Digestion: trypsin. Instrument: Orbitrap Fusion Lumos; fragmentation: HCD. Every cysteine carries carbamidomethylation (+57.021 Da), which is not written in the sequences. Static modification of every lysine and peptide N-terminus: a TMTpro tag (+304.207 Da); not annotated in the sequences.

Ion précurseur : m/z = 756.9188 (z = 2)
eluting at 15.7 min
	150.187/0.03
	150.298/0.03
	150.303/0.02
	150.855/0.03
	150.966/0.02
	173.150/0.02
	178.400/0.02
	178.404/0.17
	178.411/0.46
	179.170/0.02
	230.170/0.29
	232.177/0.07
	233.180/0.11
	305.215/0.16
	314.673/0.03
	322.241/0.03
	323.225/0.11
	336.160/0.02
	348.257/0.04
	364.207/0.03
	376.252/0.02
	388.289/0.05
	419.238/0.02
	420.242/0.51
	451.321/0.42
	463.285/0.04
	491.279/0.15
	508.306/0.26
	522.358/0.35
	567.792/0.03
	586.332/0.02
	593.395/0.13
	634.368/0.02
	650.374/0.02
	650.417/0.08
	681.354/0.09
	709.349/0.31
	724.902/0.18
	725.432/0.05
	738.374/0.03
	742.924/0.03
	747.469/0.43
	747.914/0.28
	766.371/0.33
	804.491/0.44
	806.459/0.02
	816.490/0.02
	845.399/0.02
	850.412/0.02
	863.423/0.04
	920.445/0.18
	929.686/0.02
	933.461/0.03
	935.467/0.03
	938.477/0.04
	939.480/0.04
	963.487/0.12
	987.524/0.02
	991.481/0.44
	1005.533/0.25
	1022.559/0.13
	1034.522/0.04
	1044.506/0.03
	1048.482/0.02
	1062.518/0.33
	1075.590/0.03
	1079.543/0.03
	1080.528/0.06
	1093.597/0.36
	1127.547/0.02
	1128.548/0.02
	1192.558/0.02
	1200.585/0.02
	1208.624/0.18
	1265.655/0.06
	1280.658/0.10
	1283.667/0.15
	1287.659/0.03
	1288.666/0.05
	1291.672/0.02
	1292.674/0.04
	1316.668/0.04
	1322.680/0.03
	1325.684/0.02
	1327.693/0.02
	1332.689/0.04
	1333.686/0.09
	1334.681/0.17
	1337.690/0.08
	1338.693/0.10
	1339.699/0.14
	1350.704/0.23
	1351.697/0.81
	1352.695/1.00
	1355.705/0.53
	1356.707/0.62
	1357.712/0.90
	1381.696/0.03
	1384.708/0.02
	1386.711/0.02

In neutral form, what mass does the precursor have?
Neutral mass: 1511.823 Da; formula: (m/z − 1.00728) × 2.

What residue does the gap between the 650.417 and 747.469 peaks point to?
Observed difference: 97.052. Matching residue: proline (P). Residue mass: 97.053.

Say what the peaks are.
y1 451.321; y2 522.358; y3 593.395; y4 650.417; y5 747.469; y6 804.491; y7 1022.559; y8 1093.597; b1 420.242; b2 491.279; b3 709.349; b4 766.371; b5 863.423; b6 920.445; b7 991.481; b8 1062.518; y7-NH3 1005.533; b8-H2O 1044.506; a2 463.285; a3 681.354; a4 738.374; a7 963.487; a8 1034.522; parent-H2O^2 747.914; intact tag 305.215

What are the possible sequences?
DAW[+31.9898]GPGAAK
Confidence in the match: 90%
Other candidates: -

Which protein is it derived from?
Transferrin receptor protein 1 (TFRC, P02786), residues 410 to 418 (shared; other genes: 1).

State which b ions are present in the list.
b1, b2, b3, b4, b5, b6, b7 and b8.

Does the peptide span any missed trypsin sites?
None.

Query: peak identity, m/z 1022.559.
The peak at m/z 1022.559 is y7: the last 7 residues (WGPGAAK), charge 1+.